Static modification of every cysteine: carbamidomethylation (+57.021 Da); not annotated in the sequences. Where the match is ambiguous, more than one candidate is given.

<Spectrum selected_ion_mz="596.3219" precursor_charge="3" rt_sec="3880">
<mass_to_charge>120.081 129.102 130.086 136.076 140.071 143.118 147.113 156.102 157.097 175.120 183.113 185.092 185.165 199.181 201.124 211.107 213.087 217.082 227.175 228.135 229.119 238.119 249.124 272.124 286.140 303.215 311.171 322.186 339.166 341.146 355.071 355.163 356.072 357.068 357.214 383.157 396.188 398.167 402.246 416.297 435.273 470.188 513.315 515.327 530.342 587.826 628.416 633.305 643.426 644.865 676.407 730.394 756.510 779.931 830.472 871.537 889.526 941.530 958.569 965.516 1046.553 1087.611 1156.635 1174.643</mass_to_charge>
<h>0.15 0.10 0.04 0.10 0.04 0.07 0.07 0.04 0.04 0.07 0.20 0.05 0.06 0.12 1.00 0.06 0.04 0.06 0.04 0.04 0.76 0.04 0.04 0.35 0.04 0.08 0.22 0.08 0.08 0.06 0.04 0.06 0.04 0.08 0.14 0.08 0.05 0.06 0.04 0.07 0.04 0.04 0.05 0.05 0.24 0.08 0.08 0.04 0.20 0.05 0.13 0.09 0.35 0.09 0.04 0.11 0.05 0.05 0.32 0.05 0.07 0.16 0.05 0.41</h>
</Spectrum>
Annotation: y1-H2O 129.102 | y1-NH3 130.086 | y1 147.113 | internal VG 157.097 | internal LL-CO 199.181 | a2 201.124 | b2-H2O 211.107 | internal SE 217.082 | internal LL 227.175 | internal LN 228.135 | b2 229.119 | internal VGD 272.124 | internal EVG 286.140 | y2 303.215 | y3 416.297 | y4-NH3 513.315 | y4 530.342 | y10++ 587.826 | y5 643.426 | y13++ 730.394 | y6 756.510 | y14++ 779.931 | y7 871.537 | y8 958.569 | y9 1087.611 | y10-H2O 1156.635 | y10 1174.643
Possible identities: {"VEVGDISESDLLNLRK": 0.99}
Elemental formula: C76H131N21O28 | Calculated mass: 1785.9472 Da | Mass error: -1.9 ppm | Share of listed intensity explained: 66% | Protein's organism: Homo sapiens

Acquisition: Sampled organism(s): Homo sapiens. Peptide fragmentation: HCD.